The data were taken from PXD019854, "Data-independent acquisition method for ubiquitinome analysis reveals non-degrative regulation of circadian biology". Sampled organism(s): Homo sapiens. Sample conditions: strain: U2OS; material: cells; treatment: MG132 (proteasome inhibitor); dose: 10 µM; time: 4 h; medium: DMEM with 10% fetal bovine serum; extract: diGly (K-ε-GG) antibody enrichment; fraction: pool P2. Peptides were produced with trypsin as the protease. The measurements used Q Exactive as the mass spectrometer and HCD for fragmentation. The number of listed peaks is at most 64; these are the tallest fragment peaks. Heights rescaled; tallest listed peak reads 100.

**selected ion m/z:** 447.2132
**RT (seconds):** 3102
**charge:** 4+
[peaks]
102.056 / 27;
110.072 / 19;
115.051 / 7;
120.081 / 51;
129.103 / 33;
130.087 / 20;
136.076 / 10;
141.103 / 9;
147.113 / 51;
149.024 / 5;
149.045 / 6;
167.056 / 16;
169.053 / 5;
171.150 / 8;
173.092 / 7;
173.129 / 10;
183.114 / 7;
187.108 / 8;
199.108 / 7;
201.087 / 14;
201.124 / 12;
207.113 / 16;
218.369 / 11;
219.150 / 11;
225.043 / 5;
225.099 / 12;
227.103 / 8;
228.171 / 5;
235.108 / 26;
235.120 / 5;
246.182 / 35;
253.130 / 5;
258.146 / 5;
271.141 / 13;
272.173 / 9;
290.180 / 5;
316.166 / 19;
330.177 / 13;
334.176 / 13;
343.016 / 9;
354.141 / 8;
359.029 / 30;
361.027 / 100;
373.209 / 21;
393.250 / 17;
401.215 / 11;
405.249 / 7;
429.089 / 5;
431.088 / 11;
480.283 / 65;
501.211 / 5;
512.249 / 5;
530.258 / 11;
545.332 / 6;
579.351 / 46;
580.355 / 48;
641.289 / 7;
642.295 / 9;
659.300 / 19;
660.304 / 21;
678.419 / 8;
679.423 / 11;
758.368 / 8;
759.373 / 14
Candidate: SHEFYK(gg)FC(cam)SLPEK 0.90
PTMs: a diglycine remnant of ubiquitin on K6 and carbamidomethylation on C8
Precursor error: +2.5 ppm
Explained intensity: 26%
Cleavages seen: 5 of 12
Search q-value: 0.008
Taxon: Homo sapiens
Identified fragments: 147.113 [y1], 373.209 [y3], 187.108 [y3²⁺], 225.099 [b2], 354.141 [b3], 501.211 [b4], 129.103 [y1-H2O], 130.087 [y1-NH3], 258.146 [y2-H2O], 102.056 [Imm-E], 110.072 [Imm-H], 120.081 [Imm-F], 136.076 [Imm-Y]